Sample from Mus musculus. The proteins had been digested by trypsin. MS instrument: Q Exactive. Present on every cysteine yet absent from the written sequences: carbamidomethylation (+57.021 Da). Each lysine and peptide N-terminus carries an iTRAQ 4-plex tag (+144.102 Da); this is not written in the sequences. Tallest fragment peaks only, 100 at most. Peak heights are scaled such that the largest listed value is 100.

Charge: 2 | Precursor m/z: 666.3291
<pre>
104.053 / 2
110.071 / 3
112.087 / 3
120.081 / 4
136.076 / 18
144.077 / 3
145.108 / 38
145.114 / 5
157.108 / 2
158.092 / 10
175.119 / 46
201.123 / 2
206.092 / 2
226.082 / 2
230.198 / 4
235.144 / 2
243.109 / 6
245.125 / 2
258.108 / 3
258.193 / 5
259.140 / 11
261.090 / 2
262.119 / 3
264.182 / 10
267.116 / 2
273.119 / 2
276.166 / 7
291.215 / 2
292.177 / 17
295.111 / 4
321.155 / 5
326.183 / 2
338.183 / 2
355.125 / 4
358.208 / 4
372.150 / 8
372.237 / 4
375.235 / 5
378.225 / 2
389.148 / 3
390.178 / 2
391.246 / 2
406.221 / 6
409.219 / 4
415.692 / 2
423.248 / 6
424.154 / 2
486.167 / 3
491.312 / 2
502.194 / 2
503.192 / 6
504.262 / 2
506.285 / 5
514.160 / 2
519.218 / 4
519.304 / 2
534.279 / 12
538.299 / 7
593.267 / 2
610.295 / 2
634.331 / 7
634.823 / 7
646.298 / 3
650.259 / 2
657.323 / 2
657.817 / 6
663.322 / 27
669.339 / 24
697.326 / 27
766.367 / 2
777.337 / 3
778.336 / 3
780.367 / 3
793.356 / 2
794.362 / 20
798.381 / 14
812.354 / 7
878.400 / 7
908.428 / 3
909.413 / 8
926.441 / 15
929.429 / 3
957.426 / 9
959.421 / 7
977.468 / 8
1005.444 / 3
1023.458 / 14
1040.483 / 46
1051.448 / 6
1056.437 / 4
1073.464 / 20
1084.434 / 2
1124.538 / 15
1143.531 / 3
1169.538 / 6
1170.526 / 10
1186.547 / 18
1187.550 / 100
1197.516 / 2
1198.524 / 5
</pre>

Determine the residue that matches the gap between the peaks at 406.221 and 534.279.
The interval measures 128.058 and matches glutamine (Q), residue mass 128.059.

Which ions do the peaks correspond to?
  175.12 y1
  276.17 y2
  375.24 y3
  538.30 y4
  669.34 y5
  798.38 y6
  926.44 y7
  1040.48 y8
  292.18 b1
  406.22 b2
  534.28 b3
  663.32 b4
  794.36 b5
  957.43 b6
  157.11 y1-H2O
  158.09 y1-NH3
  259.14 y2-NH3
  358.21 y3-NH3
  780.37 y6-H2O
  908.43 y7-H2O
  909.41 y7-NH3
  1023.46 y8-NH3
  646.30 b4-NH3
  777.34 b5-NH3
  264.18 a1
  378.23 a2
  506.29 a3
  766.37 a5
  929.43 a6
  657.32 prec-H2O++
  657.82 prec-NH3++
  201.12 internal VT
  243.11 internal NQ
  258.11 internal QE
  261.09 internal EM
  267.12 internal MY-CO
  295.11 internal MY
  372.15 internal NQE
  389.15 internal QEM
  424.15 internal EMY
  503.19 internal NQEM
  104.05 imm(M)
  112.09 imm(R-NH3)
  120.08 imm(F)
  136.08 imm(Y)
  145.11 tag ion

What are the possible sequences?
FNQEMYVTR
Estimated confidence: 0.99

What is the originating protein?
Tektin-like protein 1 (Tektl1, Q9D4K7), residues 367 to 375.

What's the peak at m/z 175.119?
The m/z 175.119 peak is y1, meaning the last residue (R), charge 1+.